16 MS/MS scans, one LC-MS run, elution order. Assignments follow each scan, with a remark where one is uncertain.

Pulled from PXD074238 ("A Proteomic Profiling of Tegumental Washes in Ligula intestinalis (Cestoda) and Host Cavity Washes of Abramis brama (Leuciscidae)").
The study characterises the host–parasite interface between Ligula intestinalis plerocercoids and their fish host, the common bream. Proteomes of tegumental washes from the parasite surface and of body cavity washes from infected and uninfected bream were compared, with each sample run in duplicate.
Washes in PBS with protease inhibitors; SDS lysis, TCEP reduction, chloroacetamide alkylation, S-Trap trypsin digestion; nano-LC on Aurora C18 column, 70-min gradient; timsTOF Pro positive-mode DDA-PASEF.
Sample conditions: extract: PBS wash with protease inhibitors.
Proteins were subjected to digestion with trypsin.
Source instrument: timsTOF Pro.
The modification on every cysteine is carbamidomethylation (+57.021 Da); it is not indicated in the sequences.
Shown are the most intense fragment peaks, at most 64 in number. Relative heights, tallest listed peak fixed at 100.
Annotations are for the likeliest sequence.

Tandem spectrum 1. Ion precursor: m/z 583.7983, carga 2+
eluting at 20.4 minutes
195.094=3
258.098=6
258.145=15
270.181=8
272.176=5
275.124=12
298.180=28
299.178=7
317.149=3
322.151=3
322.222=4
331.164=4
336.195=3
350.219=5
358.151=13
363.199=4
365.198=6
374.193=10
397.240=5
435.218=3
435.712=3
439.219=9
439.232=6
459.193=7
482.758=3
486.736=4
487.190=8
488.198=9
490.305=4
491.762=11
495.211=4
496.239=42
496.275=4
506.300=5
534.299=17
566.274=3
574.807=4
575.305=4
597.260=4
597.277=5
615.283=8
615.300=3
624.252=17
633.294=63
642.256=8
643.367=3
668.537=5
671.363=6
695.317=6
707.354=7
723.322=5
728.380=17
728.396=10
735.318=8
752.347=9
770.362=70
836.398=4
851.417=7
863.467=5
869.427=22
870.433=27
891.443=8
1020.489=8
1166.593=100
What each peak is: 439.219 y3, 496.239 y4, 633.294 y5, 317.149 y5(2+), 770.362 y6, 869.427 y7, 435.218 y7(2+), 491.762 y8(2+), 298.180 b3, 397.240 b4, 534.299 b5, 671.363 b6, 728.380 b7, 891.443 b8, 1020.489 b9, 258.145 y2-H2O, 615.283 y5-H2O, 752.347 y6-H2O, 851.417 y7-H2O, 482.758 y8-H2O(2+), 270.181 a3, 643.367 a6, 574.807 precursor-H2O(2+), 1166.593 precursor, 275.124 HH internal, 350.219 IVH internal, 358.151 HGY internal, 374.193 VHH internal, 487.190 HGYE internal, 495.211 HHGY internal, 575.305 precursor-H2O(2+) isotope
Candidate peptides: {"(fo)-GVIVHHGYEK": 0.90}

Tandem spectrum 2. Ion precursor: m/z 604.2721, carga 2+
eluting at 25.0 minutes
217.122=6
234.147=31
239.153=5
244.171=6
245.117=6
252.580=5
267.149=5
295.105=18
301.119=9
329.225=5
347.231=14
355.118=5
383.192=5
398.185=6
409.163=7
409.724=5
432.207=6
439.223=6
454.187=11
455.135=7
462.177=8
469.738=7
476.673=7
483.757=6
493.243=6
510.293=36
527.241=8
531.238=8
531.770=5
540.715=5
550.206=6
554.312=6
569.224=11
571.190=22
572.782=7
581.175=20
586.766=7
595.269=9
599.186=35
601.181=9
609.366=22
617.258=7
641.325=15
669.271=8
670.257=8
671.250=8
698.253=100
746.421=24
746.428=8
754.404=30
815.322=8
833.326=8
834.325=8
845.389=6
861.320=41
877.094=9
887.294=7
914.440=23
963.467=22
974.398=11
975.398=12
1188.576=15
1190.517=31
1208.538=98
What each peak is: 234.147 y2, 347.231 y3, 510.293 y4, 609.366 y5, 746.421 y6, 963.467 y8, 599.186 b5, 698.253 b6, 861.320 b7, 974.398 b8, 217.122 y2-NH3, 329.225 y3-H2O, 531.238 y9-NH3(2+), 581.175 b5-H2O, 571.190 a5, 833.326 a7, 595.269 precursor-H2O(2+), 355.118 GCH internal, 454.187 GCHV internal, 834.325 a7 isotope, 975.398 b8 isotope
Candidate peptides: {"(fo)-TDGCHVYLSK": 0.90}

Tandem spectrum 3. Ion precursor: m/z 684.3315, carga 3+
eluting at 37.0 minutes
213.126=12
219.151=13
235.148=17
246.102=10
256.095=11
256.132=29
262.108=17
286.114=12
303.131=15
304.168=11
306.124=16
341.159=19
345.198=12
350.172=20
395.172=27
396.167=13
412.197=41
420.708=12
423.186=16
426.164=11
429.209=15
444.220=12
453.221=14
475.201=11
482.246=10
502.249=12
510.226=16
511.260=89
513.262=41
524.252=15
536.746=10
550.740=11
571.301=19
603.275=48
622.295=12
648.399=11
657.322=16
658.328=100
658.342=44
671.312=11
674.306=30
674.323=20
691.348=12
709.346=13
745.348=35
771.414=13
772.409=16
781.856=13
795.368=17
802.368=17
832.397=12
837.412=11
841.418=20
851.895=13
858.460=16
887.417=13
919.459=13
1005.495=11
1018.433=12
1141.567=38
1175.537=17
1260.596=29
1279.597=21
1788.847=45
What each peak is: 341.159 y3, 412.197 y4, 511.260 y5, 256.132 y5(2+), 658.328 y6, 771.414 y7, 858.460 y8, 1788.847 y19, 350.172 b3, 395.172 y4-NH3, 841.418 y8-NH3, 1175.537 b13-H2O, 235.148 a2
Candidate peptides: {"YVSSGDKGAAAGESLFVANHA": 0.90}

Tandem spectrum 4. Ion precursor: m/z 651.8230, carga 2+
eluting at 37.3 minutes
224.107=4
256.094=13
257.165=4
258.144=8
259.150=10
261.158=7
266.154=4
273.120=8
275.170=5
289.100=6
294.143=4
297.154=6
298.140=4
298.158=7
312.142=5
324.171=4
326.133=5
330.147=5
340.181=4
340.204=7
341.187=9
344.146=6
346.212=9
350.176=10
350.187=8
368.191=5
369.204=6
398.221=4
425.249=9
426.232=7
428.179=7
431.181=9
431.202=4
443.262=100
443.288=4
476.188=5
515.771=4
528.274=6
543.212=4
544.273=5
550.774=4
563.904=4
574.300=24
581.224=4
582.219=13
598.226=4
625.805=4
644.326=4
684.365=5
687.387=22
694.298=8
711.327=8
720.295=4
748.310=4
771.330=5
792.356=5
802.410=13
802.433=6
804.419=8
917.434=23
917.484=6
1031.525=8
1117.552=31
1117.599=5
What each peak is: -
Candidate peptides: unknown

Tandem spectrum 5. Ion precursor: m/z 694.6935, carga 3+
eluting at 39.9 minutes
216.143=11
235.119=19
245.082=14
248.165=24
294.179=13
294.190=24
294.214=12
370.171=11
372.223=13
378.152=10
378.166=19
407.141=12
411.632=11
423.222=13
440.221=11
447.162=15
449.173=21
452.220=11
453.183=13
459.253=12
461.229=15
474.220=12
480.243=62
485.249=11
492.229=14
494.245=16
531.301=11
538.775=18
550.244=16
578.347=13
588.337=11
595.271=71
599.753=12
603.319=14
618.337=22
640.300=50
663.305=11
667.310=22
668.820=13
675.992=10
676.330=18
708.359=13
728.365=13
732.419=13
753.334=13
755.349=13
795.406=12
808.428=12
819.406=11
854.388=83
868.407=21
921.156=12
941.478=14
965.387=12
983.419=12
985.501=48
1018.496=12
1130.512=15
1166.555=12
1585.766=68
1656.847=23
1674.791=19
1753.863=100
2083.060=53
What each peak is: 294.179 y2, 423.222 y3, 480.243 y4, 595.271 y5, 708.359 y6, 676.330 y12(2+), 1585.766 y14, 1753.863 y16, 941.478 y17(2+), 459.253 b8(2+), 550.244 PHWE internal
Candidate peptides: {"ISKPAPHWEGTAVIN(deam)GEFK": 0.98}

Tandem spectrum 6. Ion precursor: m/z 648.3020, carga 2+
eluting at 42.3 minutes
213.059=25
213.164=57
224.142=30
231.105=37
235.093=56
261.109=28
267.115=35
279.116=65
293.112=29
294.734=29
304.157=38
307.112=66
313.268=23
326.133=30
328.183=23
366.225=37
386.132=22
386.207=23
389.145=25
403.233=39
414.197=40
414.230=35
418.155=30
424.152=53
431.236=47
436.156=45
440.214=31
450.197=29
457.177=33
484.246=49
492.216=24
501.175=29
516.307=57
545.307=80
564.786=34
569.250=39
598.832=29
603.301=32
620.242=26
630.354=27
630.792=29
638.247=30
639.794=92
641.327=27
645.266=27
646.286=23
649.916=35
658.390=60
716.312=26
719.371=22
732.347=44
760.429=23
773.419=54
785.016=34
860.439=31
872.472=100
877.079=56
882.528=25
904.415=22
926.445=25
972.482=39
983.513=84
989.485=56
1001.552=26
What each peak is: 403.233 y3, 516.307 y4, 630.354 y5, 860.439 y7, 989.485 y8, 307.112 b2, 436.156 b3, 386.207 y3-NH3, 972.482 y8-NH3, 279.116 a2, 639.794 precursor-NH3(2+), 484.246 NLQQ internal
Candidate peptides: {"(fo)-MFETENLQQK": 0.80}

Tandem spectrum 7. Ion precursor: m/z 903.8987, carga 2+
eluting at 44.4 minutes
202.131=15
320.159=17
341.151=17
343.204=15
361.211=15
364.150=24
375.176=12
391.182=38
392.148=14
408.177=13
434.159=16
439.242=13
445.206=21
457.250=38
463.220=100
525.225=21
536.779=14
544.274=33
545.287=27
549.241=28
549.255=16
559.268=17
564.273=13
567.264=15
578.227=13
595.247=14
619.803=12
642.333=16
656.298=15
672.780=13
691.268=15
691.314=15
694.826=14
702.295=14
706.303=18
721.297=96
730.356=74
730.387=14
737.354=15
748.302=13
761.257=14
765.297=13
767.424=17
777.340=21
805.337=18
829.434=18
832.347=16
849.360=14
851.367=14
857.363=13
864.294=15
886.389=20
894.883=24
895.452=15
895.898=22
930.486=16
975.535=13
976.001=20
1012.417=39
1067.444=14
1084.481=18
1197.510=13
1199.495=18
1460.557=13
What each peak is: 457.250 y4, 544.274 y5, 730.356 y6, 829.434 y7, 930.486 y8, 434.159 b3, 564.273 y10-NH3(2+), 894.883 precursor-H2O(2+)
Candidate peptides: {"(fo)-NQYDNDVTVWSPQGR": 0.40}

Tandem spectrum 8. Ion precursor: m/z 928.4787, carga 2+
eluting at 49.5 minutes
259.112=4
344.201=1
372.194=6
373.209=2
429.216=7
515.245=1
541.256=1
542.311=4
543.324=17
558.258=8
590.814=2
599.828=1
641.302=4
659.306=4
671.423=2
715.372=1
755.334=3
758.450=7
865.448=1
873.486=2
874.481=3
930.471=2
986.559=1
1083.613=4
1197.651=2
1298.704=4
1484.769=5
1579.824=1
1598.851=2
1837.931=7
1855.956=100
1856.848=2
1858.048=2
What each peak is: 543.324 y5, 671.423 y6, 758.450 y7, 986.559 y9, 1083.613 y10, 542.311 y10(2+), 1197.651 y11, 1298.704 y12, 1484.769 y14, 259.112 b2, 372.194 b3, 429.216 b4, 558.258 b5, 659.306 b6, 590.814 y11-NH3(2+), 755.334 b7-H2O, 344.201 a3, 1855.956 precursor
Candidate peptides: {"(fo)-VMLGETNPIDSKPGTIR": 0.90}

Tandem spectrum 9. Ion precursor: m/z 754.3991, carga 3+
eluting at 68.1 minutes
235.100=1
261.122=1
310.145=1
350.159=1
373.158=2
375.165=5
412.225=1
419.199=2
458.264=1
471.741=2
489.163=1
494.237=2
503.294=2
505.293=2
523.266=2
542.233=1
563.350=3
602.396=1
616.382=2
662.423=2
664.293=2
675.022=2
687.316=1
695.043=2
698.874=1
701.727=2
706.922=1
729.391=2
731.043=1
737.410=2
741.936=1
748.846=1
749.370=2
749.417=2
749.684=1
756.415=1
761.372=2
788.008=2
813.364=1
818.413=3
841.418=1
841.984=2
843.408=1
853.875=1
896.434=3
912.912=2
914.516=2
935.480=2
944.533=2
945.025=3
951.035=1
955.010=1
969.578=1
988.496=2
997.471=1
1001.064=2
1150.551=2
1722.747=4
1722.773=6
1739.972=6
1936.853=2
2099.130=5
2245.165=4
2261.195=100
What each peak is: 563.350 y5, 662.423 y6, 741.936 y15(2+), 841.984 y17(2+), 1739.972 y18, 1001.064 y20(2+), 261.122 b2, 375.165 b3, 841.418 b17-NH3(2+), 2261.195 precursor
Candidate peptides: {"YPNFGEAASKPD(-h2o)GLAVVGVFLK": 0.25, "YPNFGEAAS(-h2o)KPDGLAVVGVFLK": 0.10}

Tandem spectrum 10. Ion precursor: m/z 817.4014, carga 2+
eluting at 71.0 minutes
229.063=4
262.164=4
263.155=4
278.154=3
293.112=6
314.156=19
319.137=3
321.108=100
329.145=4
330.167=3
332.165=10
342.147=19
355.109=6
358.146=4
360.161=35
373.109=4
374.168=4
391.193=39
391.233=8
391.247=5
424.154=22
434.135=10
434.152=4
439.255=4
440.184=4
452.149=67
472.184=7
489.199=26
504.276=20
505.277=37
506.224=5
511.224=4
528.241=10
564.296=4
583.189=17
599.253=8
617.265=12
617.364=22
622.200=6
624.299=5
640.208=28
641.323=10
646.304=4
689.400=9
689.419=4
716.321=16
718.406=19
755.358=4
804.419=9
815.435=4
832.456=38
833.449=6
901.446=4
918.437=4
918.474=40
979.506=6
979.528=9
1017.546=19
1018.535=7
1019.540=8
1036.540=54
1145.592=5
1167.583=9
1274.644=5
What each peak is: 278.154 y2, 391.233 y3, 505.277 y4, 689.400 y6, 804.419 y7, 918.474 y8, 1017.546 y9, 1145.592 y10, 1274.644 y11, 360.161 b3, 489.199 b4, 617.265 b5, 716.321 b6, 901.446 y8-NH3, 564.296 y10-H2O(2+), 229.063 b2-H2O, 342.147 b3-H2O, 472.184 b4-NH3, 599.253 b5-H2O, 332.165 a3, 329.145 VND internal
Candidate peptides: {"MN(deam)LEQVNDAINLMK": 0.95}

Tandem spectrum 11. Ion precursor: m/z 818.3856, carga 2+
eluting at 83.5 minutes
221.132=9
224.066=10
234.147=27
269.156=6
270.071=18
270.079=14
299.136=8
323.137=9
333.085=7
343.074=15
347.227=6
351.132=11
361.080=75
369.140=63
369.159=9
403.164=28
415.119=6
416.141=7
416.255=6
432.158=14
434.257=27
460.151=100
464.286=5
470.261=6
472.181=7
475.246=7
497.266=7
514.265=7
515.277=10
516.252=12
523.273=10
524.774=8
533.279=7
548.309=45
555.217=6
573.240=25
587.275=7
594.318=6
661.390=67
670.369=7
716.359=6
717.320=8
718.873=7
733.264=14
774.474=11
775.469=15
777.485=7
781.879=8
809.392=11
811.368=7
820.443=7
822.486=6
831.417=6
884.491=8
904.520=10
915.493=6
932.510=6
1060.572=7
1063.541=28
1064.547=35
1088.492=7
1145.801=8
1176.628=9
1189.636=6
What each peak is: 234.147 y2, 347.227 y3, 434.257 y4, 548.309 y5, 661.390 y6, 774.474 y7, 1063.541 y9, 1176.628 y10, 361.080 b3, 460.151 b4, 573.240 b5, 733.264 b6, 1088.492 b9, 416.255 y4-H2O, 523.273 y9-H2O(2+), 343.074 b3-H2O, 555.217 b5-H2O, 333.085 a3, 432.158 a4, 809.392 precursor-H2O(2+), 403.164 LCE internal, 470.261 ELIN internal, 516.252 LCEL internal, 1064.547 y9 isotope
Candidate peptides: {"(fo)-DGCVLCELINSLSK": 0.90}

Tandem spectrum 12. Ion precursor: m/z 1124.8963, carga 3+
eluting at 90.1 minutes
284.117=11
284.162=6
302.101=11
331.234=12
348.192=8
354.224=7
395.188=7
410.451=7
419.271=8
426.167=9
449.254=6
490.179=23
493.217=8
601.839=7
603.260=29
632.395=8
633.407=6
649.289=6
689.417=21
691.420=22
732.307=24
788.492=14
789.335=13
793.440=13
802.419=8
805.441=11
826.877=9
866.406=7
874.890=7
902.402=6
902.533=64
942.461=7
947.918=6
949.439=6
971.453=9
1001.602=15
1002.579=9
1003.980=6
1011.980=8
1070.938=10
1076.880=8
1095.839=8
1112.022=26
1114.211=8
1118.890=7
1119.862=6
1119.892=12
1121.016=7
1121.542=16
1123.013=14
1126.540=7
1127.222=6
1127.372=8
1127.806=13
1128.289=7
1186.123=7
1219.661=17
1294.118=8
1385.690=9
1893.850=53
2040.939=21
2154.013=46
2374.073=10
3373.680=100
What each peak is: -
Candidate peptides: unassigned

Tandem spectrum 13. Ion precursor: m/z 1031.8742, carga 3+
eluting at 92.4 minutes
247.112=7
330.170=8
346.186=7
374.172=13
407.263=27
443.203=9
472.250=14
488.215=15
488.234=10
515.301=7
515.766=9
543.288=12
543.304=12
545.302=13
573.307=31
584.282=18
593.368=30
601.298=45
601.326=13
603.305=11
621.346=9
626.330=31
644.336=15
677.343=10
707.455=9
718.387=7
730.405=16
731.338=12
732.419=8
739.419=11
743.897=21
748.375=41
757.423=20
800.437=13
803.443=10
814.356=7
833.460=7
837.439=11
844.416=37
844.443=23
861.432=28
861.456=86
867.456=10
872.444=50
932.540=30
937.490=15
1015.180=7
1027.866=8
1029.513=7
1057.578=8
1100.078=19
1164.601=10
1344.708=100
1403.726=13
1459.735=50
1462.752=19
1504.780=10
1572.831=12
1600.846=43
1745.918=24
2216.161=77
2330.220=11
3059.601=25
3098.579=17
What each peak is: 407.263 y3, 593.368 y5, 932.540 y8, 1344.708 y12, 1459.735 y13, 1572.831 y14, 837.439 y15(2+), 374.172 b3, 488.215 b4, 601.298 b5, 861.456 b7, 1164.601 y21-NH3(2+), 731.338 b6-NH3, 844.416 b7-NH3, 573.307 a5, 833.460 a7
Candidate peptides: {"MLENIFLP(ox)VFQATIDPNSNPELSVFLK picked at isotope +1": 0.90}

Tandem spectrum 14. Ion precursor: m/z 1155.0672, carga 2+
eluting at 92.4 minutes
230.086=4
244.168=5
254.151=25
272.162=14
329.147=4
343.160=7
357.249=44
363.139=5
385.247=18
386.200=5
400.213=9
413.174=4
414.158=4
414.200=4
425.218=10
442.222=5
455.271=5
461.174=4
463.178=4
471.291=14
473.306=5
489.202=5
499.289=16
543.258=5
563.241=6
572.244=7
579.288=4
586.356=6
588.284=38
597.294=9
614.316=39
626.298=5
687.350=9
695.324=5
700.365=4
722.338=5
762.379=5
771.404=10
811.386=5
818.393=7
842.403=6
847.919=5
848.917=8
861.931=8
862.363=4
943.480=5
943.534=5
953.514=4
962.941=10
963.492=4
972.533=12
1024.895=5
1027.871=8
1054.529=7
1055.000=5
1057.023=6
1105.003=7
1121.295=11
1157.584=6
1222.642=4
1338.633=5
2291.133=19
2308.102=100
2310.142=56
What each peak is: 425.218 y3, 588.284 y4, 687.350 y5, 818.393 y6, 847.919 y13(2+), 1054.529 y17(2+), 272.162 b3, 385.247 b4, 499.289 b5, 614.316 b6, 254.151 b3-H2O, 597.294 b6-NH3, 953.514 b9-H2O, 244.168 a3, 357.249 a4, 471.291 a5, 343.160 IND internal, 414.200 AIND internal
Candidate peptides: {"VTAINDPFIDLQYMVYMFK picked at isotope +1": 0.85}

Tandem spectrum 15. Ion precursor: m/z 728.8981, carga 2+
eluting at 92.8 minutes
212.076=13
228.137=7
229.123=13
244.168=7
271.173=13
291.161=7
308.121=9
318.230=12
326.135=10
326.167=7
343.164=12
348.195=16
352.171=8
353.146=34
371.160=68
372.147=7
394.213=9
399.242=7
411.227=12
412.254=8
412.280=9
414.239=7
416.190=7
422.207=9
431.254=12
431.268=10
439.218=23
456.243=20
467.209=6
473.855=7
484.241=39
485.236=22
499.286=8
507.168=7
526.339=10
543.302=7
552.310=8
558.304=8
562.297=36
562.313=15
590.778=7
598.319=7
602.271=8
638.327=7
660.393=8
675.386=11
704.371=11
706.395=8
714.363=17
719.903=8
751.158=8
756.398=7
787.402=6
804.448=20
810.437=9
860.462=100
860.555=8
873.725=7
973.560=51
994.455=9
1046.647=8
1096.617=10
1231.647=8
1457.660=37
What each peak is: 431.268 y4, 562.297 y5, 675.386 y6, 860.462 y8, 973.560 y9, 371.160 b3, 484.241 b4, 414.239 y4-NH3, 353.146 b3-H2O, 467.209 b4-NH3, 343.164 a3, 456.243 a4, 719.903 precursor-H2O(2+), 228.137 NI internal, 412.254 IIGQ internal
Candidate peptides: {"(fo)-IDNIIGQLMNGLK": 0.75}

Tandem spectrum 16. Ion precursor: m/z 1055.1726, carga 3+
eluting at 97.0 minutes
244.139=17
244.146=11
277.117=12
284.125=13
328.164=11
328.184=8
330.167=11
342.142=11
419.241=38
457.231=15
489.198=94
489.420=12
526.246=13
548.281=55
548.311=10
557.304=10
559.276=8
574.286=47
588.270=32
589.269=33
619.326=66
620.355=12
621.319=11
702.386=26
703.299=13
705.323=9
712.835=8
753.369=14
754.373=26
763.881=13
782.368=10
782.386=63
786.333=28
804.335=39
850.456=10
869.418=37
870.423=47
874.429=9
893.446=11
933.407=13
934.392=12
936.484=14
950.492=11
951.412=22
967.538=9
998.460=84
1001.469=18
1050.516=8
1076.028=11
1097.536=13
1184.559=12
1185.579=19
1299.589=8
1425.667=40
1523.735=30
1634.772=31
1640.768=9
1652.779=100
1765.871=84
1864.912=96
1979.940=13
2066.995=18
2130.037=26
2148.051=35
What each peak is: 419.241 y3, 548.281 y4, 619.326 y5, 782.386 y6, 869.418 y7, 998.460 y8, 1097.536 y9, 1184.559 y10, 1299.589 y11, 1640.768 y14, 870.423 y15(2+), 489.198 b4, 588.270 b5, 703.299 b6, 804.335 b7, 951.412 b8, 712.835 b12(2+), 1523.735 b13, 1652.779 b14, 1765.871 b15, 1864.912 b16, 1979.940 b17, 2066.995 b18, 342.142 b3-H2O, 786.333 b7-H2O, 933.407 b8-H2O, 934.392 b8-NH3, 753.369 b13-H2O(2+), 1634.772 b14-H2O, 874.429 b15-H2O(2+), 2148.051 b19-H2O, 277.117 FE internal, 328.184 IVD internal, 330.167 TVE internal, 457.231 EIVD internal, 574.286 PFTVE internal
Candidate peptides: {"Q(-nh3)TFEVDTFKPFTVEIVDSVESYAEMLR": 0.70}